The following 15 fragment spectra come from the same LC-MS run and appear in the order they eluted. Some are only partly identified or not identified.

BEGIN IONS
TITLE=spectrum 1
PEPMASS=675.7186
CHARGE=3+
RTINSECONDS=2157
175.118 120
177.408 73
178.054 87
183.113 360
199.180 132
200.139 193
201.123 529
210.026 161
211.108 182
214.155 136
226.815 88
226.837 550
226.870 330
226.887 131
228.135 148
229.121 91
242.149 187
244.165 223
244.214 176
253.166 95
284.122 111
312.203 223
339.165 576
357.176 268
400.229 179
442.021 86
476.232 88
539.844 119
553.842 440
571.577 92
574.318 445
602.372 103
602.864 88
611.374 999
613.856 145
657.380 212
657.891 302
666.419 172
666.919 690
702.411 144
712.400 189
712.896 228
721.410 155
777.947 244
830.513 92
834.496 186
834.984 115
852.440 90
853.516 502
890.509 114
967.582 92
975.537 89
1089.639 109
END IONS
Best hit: EVQLIQSGPELKKPGSSVK picked at isotope +1, near certain, 99%
Explained intensity: 32%; Protein match: Ig-like domain-containing protein (A0A3Q2H306); Residues: 1-19; Stretches of unproven order: E1-V2, G8-L11, P14-K19
Identified fragments: b3-H2O+ 339.165; a2+ 201.123; y6+ 574.318; b3+ 357.176; y15++ 777.947; y14-NH3++ 712.896; y13++ 657.380; y14-H2O++ 712.400; y16++ 834.496; b2-H2O+ 211.108; y14++ 721.410; y12++ 613.856; y7+ 702.411; y8+ 830.513; b2+ 229.121

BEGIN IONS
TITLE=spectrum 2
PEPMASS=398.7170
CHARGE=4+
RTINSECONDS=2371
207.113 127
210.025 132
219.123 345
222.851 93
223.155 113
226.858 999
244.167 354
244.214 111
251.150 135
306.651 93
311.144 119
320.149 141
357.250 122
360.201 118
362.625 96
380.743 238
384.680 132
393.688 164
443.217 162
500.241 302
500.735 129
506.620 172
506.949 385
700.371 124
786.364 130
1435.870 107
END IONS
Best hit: GNRHSSFVNVHLPK, very likely, 90%
Explained intensity: 32%; Stretches of unproven order: G1-S6, V10-H11, P13-K14
Identified fragments: y2+ 244.167; b9++ 500.241; b7++ 393.688; b8++ 443.217; b6++ 320.149; b7-H2O++ 384.680; b7+ 786.364; y3+ 357.250; b3-NH3+ 311.144

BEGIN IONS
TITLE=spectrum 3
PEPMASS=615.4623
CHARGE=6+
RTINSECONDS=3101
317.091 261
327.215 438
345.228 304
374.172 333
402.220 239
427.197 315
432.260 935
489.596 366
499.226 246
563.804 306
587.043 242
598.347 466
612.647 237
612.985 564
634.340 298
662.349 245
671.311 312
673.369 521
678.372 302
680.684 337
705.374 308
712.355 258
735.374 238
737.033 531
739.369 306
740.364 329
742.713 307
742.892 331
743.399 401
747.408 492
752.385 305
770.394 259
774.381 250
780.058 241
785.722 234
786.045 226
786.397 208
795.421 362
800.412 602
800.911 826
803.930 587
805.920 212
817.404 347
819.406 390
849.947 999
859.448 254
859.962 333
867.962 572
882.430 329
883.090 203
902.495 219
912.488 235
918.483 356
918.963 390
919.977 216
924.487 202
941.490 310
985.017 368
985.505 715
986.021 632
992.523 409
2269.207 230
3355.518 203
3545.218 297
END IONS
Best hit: WEKPFEPESTTEQDFHVDEKTTVRVPMMHR picked at isotope +1, very likely, 90%
Explained intensity: 32%; Stretches of unproven order: W1-E6, P7-T10, Q13-F15, K20-T21, T22-R24, P26-R30
Identified fragments: y14++ 849.947; y13++ 13C 800.911; y13++ 800.412; y15+++ 13C 612.985; y12++ 13C 743.399; y20+++ 819.406; y15++ 918.483; b6+ 817.404; PFE internal 374.172; y12++ 742.892; b3-NH3+ 427.197; y5+ 671.311; y18+++ 742.713; y9++ 563.804; y11++ 678.372; y6+ 770.394; y15+++ 612.647; y19+++ 785.722

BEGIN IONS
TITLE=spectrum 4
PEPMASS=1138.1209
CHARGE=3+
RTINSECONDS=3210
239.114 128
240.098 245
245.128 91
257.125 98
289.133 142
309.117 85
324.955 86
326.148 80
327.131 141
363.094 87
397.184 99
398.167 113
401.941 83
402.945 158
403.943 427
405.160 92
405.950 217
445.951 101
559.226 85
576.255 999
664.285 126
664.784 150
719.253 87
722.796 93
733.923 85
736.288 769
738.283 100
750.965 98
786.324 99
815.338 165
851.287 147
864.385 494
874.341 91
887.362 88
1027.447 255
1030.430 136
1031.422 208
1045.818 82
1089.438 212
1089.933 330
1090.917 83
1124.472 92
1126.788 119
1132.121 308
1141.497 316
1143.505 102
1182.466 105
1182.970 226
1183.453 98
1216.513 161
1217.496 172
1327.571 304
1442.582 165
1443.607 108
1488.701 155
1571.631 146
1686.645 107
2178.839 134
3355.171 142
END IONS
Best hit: QQSAC[+57.0215]KETDWPFC[+57.0215]SDEDWNYKC[+57.0215]PSGC[+57.0215]R picked at isotope +1, near certain, 99%
Explained intensity: 72%; Protein match: Fibrinogen alpha chain (FGA, A0A3Q2HTG2); Residues: 40-66; Stretches of unproven order: S3-D9, P11-C13, P23-R27
Identified fragments: y5+ 576.255; y6+ 736.288; y7+ 864.385; y17++ 13C 1089.933; y9+ 1141.497; prec-NH3+++ 1132.121; y10+ 1327.571; y8+ 1027.447; b2-NH3+ 240.098; y18++ 13C 1182.970; y17++ 1089.438; b9-NH3+ 1031.422; b10-NH3+ 1217.496; b7-NH3+ 815.338; y11+ 1442.582; b10-H2O+ 1216.513; y10++ 13C 664.784; y12+ 1571.631; C[+57.0215]K internal 289.133; b3-NH3+ 327.131; b9-H2O+ 1030.430; b2-H2O+ 239.114; y10++ 664.285; b4-NH3+ 398.167; y13+ 1686.645; y18++ 1182.466; y12++ 786.324; b4-H2O+ 397.184; b2+ 257.125; PFC[+57.0215] internal 405.160; y9-NH3+ 1124.472; PF internal 245.128; y14++ 887.362; y6-NH3+ 719.253; y5-NH3+ 559.226; b3-H2O+ 326.148

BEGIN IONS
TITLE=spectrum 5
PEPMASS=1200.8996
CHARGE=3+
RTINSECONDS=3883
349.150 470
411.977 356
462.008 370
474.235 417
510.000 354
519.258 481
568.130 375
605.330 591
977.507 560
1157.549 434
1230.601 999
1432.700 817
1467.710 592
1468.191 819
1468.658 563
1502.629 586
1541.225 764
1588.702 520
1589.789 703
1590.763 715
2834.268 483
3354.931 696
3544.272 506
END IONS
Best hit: AVSNFFAGSC[+57.0215]VPC[+57.0215]ADRTAVPNLC[+57.0215]QLC[+57.0215]VGKGTDK picked at isotope +1, very likely, 90%
Explained intensity: 45%; Protein match: Serotransferrin (TF, P27425); Residues: 165-197; Stretches of unproven order: A1-F5, A7-V11, P12-A14, D15-V19, P20-Q24, L25-V27, G28-K29, G30-K33
Identified fragments: y22++ 1230.601; y28++ 1541.225; b29++ 1590.763; y14+ 1589.789; y27++ 1467.710; y6+ 605.330; b14+ 1468.658; y9+ 977.507; b5+ 519.258

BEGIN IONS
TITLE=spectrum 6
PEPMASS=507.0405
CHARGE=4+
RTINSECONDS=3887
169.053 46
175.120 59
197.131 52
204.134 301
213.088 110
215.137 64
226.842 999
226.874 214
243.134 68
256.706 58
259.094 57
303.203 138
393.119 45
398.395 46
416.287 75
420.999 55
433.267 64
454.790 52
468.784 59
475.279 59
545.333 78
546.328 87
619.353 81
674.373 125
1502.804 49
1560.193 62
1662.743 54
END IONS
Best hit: LRAKLPDAAATELEELVGK picked at isotope +1, very likely, 90%
Explained intensity: 29%; Protein match: Vitamin D-binding protein (GC, F6T0P6); Residues: 440-458; Stretches of unproven order: L1-A8, A10-E12, G18-K19
Identified fragments: y2+ 204.134; y3+ 303.203; y6+ 674.373; b12++ 619.353; y5+ 545.333; y4+ 416.287; b8++ 433.267; b9++ 468.784

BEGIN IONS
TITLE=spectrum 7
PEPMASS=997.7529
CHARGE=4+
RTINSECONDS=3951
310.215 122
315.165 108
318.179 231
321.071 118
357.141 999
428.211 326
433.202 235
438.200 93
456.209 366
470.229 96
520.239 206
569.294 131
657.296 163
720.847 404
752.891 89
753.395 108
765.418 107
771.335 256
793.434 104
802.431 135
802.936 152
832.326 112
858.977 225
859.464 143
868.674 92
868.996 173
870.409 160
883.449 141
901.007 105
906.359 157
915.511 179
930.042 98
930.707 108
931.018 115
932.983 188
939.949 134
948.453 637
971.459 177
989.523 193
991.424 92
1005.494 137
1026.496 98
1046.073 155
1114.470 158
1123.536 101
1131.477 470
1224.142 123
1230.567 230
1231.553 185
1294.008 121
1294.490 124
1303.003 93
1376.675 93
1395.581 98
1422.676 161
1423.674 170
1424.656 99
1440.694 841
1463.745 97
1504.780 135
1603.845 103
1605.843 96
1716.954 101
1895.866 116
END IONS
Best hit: NFPSVLREGKYTASSQVLLPSGDVPLVC[+57.0215]TVNHSN[+0.9840]GNK picked at isotope +2, likely, 65%
Identified fragments: PSGD internal 357.141; y13+ 1440.694; y18++ 948.453; y10+ 1131.477; y13++ 720.847; PSGDV internal 456.209; y7+ 771.335; y4+ 433.202; y3+ 318.179; y11+ 1230.567; y5+ 520.239; b18++ 989.523; b17++ 932.983; y9+ 971.459; y13-NH3+ 1423.674; y6+ 657.296; y13-H2O+ 1422.676; y8+ 870.409; y10-NH3+ 1114.470; b19++ 1046.073; b16++ 883.449; y18-NH3++ 939.949; b23++ 1224.142; VPL internal 310.215; y18+ 1895.866; EGK internal 315.165; b13+ 1463.745

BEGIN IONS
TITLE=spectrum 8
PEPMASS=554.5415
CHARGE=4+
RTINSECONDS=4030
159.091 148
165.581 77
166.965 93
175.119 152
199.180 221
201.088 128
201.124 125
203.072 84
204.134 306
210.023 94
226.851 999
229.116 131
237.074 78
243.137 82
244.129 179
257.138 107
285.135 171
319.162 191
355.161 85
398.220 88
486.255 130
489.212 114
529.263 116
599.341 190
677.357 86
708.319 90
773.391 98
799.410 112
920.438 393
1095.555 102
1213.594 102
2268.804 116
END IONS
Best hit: KDLEIAEVLFHPNYNIN[+0.9840]GK, near certain, 98%
Explained intensity: 37%; Stretches of unproven order: K1-D2, L3-E4, V8-F10, P12-I16, G18-K19
Identified fragments: y8+ 920.438; y2+ 204.134; y3+ 319.162; b5+ 599.341; b2+ 244.129; b4+ 486.255; y9++ 529.263; PNYN internal 489.212; b7+ 799.410; y13++ 773.391; LFH internal 398.220

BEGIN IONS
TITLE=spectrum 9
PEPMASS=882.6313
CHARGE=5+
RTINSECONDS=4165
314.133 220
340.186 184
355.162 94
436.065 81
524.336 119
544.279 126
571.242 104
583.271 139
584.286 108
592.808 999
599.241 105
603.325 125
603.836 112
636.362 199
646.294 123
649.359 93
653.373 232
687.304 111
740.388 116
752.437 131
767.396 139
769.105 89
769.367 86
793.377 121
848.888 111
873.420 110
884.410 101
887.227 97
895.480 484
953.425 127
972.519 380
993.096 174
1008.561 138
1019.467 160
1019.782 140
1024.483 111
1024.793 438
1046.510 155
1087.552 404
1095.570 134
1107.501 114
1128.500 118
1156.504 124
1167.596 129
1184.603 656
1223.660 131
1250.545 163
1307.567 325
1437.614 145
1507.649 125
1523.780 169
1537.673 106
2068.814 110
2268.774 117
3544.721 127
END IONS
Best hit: LKPELGGEALQSLPTDFSNVVEKC[+57.0215]C[+57.0215]KAEGPEAC[+57.0215]FSEEGPK picked at isotope +1, very likely, 85%
Explained intensity: 31%; Protein match: Afamin (AFM, F7B3I5); Residues: 557-596; Stretches of unproven order: L1-A9, Q11-S12, P14-T15, D16-V20, V21-K26, A27-E28, P30-C33, S35-K40
Identified fragments: b9+ 895.480; y27+++ 1024.793; y12+ 1307.567; PTD internal 314.133; PEL internal 340.186; y11+ 1250.545; y25++ 1437.614; PELGGE internal 583.271; b10+ 1008.561; b12+ 1223.660; b12-H2O++ 603.325; y14+ 1507.649; y20++ 1156.504; y6+ 646.294; y7+ 793.377; AEGP internal 355.162

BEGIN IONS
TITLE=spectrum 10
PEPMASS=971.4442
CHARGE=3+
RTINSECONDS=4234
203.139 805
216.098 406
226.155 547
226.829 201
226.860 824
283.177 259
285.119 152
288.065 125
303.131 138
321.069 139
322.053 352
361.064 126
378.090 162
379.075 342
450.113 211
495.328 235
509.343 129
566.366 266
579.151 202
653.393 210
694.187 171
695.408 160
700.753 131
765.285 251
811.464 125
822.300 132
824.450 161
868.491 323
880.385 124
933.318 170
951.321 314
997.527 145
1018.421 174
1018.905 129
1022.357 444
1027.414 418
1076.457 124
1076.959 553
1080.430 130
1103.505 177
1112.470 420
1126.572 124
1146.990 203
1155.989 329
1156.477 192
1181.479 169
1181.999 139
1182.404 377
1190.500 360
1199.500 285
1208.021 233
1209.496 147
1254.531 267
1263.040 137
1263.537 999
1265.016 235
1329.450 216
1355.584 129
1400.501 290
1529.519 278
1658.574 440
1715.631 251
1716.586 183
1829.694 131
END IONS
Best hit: unknown

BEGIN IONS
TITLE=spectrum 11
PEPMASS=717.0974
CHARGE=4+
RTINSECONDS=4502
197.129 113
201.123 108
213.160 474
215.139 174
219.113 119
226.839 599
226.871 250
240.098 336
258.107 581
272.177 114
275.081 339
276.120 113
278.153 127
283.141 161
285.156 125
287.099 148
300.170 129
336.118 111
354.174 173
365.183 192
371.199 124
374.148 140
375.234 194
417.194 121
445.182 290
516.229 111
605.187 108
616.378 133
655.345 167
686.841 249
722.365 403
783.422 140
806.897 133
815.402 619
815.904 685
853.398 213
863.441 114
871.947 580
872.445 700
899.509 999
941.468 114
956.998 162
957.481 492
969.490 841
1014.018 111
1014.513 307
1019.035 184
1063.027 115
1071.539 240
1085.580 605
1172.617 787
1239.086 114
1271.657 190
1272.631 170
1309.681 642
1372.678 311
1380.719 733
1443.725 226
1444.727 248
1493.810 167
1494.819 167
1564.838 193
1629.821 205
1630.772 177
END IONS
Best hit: SSTLN[+0.9840]GYDNGIIWATWKSRWYSMK, likely, 65%; alternatively SSTLNGYDN[+0.9840]GIIWATWKSRWYSMK, long shot, 25%
Protein match: Fibrinogen gamma chain (FGG, F6W2Y1); Residues: 390-413
Identified fragments for the leading candidate: y13++ 13C 872.445; y12++ 13C 815.904; y12++ 815.402; b3-H2O+ 258.107; y13++ 871.947; y11++ 722.365; y10+ 1372.678; y10++ 686.841; y11+ 13C 1444.727; y17++ 1071.539; y11+ 1443.725; y6-NH3+ 853.398; y12+ 1629.821; y3+ 365.183; y9+ 1271.657; y15++ 956.998; DNG internal 287.099; y12-NH3++ 806.897; y2+ 278.153; NGI internal 285.156; b4-H2O+ 371.199; y17-NH3++ 1063.027; y20++ 1239.086; y13-NH3++ 863.441; b3+ 276.120; N[+0.9840]GY internal 336.118; y16++ 1014.018

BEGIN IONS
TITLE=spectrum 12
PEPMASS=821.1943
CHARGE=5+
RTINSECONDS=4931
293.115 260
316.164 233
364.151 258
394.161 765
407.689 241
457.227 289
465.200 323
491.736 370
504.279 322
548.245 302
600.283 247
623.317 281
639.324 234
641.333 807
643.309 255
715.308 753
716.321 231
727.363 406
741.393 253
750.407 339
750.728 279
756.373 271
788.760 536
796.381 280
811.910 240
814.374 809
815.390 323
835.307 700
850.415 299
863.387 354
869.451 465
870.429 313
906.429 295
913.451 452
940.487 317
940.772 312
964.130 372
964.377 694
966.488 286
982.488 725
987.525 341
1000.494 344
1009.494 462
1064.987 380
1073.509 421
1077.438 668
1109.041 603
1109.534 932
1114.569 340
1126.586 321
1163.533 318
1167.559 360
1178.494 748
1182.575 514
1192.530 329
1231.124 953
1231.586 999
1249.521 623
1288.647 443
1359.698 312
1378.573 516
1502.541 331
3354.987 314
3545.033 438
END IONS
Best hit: VSN[+0.9840]GAGPMVVSLVADENPFAQGALRSEDC[+57.0215]FILDHGKDGK, likely, 80%
Identified fragments: y22++ 1231.124; y20++ 13C 1109.534; b9+ 814.374; y6+ 641.333; b8+ 715.308; y20++ 1109.041; y21++ 1182.575; y8+ 869.451; y18++ 1009.494; b10+ 913.451; y19++ 1073.509; y19-NH3++ 1064.987; y26+++ 964.130; b11+ 1000.494; y5+ 504.279; y6-H2O+ 623.317; b9-H2O+ 796.381; y7+ 756.373; PFA internal 316.164

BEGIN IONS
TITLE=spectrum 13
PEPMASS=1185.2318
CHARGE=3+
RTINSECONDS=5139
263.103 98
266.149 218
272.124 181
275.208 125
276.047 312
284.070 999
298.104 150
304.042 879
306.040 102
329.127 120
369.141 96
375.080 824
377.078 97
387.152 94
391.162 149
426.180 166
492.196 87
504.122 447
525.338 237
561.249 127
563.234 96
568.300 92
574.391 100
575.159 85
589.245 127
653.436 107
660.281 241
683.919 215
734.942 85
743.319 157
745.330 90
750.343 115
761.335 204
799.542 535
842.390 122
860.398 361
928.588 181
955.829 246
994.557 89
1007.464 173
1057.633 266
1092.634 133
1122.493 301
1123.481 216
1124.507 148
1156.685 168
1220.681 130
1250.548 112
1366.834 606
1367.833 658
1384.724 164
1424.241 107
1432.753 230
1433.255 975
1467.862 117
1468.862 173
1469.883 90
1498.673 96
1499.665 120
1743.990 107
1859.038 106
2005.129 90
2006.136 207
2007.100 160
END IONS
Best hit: C[+39.9949]C[+57.0215]AEADPPAC[+57.0215]YATVFDQFTPLVEEPKSLVKK, toss-up, 40%
Identified fragments: b2+ 304.042; b3+ 375.080; y12+ 13C 1367.833; y12+ 1366.834; y7+ 799.542; b4+ 504.122; a2+ 276.047; y9+ 1057.633; PPAC[+57.0215]YA internal 660.281; PKSLV internal 525.338; y25++ 1432.753; PPA internal 266.149; y12++ 683.919; y8+ 928.588; AEA internal 272.124; y10+ 1156.685; PPAC[+57.0215] internal 426.180; FDQ internal 391.162; PPAC[+57.0215]Y internal 589.245; y2+ 275.208; PAC[+57.0215] internal 329.127; y25-NH3++ 1424.241; PKSLVK internal 653.436; y5+ 574.391; AEAD internal 387.152; PLVEE internal 568.300; b5+ 575.159

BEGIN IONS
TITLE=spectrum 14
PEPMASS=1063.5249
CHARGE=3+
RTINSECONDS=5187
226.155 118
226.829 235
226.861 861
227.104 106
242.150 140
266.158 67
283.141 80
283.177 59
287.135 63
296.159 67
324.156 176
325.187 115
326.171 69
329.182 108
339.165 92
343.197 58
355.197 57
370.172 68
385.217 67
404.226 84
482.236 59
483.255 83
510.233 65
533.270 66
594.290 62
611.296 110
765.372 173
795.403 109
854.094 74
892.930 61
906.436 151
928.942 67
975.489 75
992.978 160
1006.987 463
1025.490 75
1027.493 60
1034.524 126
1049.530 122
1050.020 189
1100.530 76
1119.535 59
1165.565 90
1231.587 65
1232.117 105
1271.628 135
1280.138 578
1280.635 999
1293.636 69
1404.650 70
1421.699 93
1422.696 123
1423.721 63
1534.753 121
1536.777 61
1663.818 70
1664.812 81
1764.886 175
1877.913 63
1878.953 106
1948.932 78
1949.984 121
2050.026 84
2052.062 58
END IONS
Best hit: SQLQTAPPEWTALTEIQQMKMELETAGR picked at isotope +1, likely, 75%; alternatively SQLQ[+0.9840]TAPPEWTALTEIQQMKMELETAGR, long shot, 15%; alternatively SQLQTAPPEWTALTEIQ[+0.9840]QMKMELETAGR, long shot, 5%
Identified fragments for the leading candidate: y22++ 13C 1280.635; y22++ 1280.138; PPE internal 324.156; y15+ 1764.886; y8+ 906.436; b22++ 1271.628; y9+ 1034.524; y12+ 13C 1422.696; y13+ 1534.753; LQT-H2O internal 325.187; b3+ 329.182; y12+ 1421.699; y10+ 1165.565; y18+ 2050.026; y4+ 404.226; y14+ 13C 1664.812; y14+ 1663.818; y12-NH3+ 1404.650; y11+ 1293.636; y5+ 533.270; PPEW internal 510.233; y21++ 1231.587; y16+ 1877.913; b13+ 1423.721; LQT internal 343.197

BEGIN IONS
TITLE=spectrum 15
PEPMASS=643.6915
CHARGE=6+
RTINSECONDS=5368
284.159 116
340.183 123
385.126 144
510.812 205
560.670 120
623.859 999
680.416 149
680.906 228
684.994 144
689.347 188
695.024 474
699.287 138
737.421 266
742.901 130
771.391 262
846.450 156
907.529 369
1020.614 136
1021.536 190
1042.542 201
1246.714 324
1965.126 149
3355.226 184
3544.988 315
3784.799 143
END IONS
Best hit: HSSFVNVHLPKLSISGTYDLTSILPELGITKVFSR picked at isotope +1, very likely, 90%
Explained intensity: 65%; Stretches of unproven order: H1-S3, F4-V7, H8-L9, P10-D19, L20-I23, P25-E26, G28-I29, T30-R35
Identified fragments: y11++ 623.859; b19+++ 695.024; y8+ 907.529; y11+ 1246.714; y32+ 3544.988; y6+ 737.421; b7+ 771.391; y9++ 510.812; b9+ 1021.536; y12++ 680.416; y9+ 1020.614; LPE internal 340.183

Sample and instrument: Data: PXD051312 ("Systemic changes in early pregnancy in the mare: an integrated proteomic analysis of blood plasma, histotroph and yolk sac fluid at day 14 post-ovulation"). The sample was taken from Equus caballus. Sample conditions: health: non-pregnant; time: day 14 post-ovulation. Protein cleavage by trypsin. Ions fragmented via HCD.